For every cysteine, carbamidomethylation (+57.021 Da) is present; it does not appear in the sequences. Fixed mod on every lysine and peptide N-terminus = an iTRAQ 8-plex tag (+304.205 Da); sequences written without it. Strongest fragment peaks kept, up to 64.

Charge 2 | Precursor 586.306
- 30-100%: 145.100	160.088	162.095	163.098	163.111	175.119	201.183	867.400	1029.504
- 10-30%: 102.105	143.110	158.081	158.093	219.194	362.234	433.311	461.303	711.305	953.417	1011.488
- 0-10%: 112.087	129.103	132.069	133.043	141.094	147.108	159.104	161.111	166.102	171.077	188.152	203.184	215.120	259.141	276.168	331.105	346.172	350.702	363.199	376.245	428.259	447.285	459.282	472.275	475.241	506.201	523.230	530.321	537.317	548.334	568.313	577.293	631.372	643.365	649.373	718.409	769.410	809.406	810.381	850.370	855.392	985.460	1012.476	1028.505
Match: GVSTCSTR 99%
PTMs: only the fixed ones
Calculated mass: 1170.5970 Da
Cleavages seen: 7 of 7
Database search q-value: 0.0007
Organism: Homo sapiens
Observed mass: 1170.597 Da
Residues the ladder does not order: none
Peak annotations: 112.087 [R-NH3 immonium], 133.043 [C(cam) immonium], 158.093 [y1-NH3], 175.119 [y1], 259.141 [y2-NH3], 276.168 [y2], 346.172 [y3-NH3], 362.234 [b1], 363.199 [y3], 433.311 [a2], 461.303 [b2], 506.201 [y4-NH3], 523.230 [y4], 530.321 [b3-H2O], 548.334 [b3], 577.293 [prec-H2O++], 631.372 [b4-H2O], 649.373 [b4], 711.305 [y6], 809.406 [b5], 810.381 [y7]

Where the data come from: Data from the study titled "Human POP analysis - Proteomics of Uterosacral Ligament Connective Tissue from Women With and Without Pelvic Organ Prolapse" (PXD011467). In terms of species, the sample is from Homo sapiens. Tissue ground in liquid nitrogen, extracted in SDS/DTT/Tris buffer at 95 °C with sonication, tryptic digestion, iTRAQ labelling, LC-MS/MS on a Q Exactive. Recorded for this sample: material: uterosacral ligament connective tissue. Enzyme used for proteolysis: trypsin. Mass spectrometer used: Q Exactive.